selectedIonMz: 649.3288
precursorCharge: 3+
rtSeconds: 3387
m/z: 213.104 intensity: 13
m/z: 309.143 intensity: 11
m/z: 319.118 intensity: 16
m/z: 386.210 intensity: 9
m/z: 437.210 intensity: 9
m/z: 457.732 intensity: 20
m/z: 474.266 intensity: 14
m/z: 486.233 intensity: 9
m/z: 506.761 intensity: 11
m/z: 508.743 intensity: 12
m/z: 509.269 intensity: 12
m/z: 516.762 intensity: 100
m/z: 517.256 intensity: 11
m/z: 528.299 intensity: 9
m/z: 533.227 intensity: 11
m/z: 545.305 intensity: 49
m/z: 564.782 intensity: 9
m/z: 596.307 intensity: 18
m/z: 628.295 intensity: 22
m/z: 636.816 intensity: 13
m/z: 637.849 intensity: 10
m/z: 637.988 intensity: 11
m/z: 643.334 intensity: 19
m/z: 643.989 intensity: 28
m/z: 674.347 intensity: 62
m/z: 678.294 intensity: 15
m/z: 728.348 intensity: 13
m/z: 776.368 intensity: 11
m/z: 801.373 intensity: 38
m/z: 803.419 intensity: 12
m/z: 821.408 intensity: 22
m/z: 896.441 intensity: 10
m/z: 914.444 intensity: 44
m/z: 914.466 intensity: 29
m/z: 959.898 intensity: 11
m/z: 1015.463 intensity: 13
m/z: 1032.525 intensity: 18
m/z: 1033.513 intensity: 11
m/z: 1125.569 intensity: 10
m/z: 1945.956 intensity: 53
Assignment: KNQDTVDLPNFEAAIDR
Match confidence: 90%
Modifications: none
Formula: C83H132N24O30
Theoretical neutral mass: 1944.9541 Da
Bond coverage: 7 of 16
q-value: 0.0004
Protein: AAA+ ATPase domain-containing protein (CHLRE_01g019850v5, A0A2K3E613)
Position in protein: 615-631
Organism: Chlamydomonas reinhardtii
Order not shown by the fragments: K1-D4, T5-D7, P9-N10, A14-R17
Fragment matches: 474.266 (y4) | 545.305 (y5) | 674.347 (y6) | 821.408 (y7) | 1032.525 (y9) | 516.762 (y9²⁺) | 486.233 (b4) | 801.373 (b7) | 914.466 (b8) | 457.732 (b8²⁺) | 1125.569 (b10) | 636.816 (b11²⁺) | 386.210 (y3-NH3) | 803.419 (y7-H2O) | 564.782 (y10-NH3²⁺) | 896.441 (b8-H2O) | 628.295 (b11-NH3²⁺) | 728.348 (b13-NH3²⁺) | 643.334 (parent-H2O³⁺) | 1945.956 (parent)

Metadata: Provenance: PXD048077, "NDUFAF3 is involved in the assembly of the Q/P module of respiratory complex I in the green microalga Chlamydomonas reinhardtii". Sample organism: Chlamydomonas reinhardtii. The protein sample was treated with trypsin for digestion. Instrument of acquisition: Q Exactive.